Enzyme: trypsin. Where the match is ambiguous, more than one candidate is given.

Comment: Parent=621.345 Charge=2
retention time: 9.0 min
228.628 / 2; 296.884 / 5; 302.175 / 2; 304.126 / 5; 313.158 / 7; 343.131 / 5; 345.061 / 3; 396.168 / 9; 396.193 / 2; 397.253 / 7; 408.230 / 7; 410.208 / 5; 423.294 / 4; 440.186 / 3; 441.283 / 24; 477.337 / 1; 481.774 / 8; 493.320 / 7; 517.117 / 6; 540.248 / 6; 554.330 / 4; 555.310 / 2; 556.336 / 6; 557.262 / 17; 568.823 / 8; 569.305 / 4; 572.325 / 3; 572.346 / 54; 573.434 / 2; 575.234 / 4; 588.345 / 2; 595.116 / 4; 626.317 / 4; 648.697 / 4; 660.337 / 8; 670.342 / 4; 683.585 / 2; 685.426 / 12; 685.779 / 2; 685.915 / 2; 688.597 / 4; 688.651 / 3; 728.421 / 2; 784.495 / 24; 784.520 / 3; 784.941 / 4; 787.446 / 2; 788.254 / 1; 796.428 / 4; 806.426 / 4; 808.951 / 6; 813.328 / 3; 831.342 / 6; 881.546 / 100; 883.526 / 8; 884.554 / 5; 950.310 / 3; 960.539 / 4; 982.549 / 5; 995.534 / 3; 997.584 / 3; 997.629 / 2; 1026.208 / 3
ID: SGTDPVIPNTLK (probable, 90%)
Modified residues: none
Chemical formula: C54H92N14O19
Monoisotopic mass: 1240.6663 Da
Intensity explained: 56%
Fragment annotation: 343.131 b4-H2O, 440.186 b5-H2O, 441.283 y8^2, 554.330 y5-H2O, 555.310 y5-NH3, 557.262 b6, 568.823 y11-H2O^2, 569.305 y11-NH3^2, 572.346 y5, 670.342 b7, 685.426 y6, 784.495 y7, 881.546 y8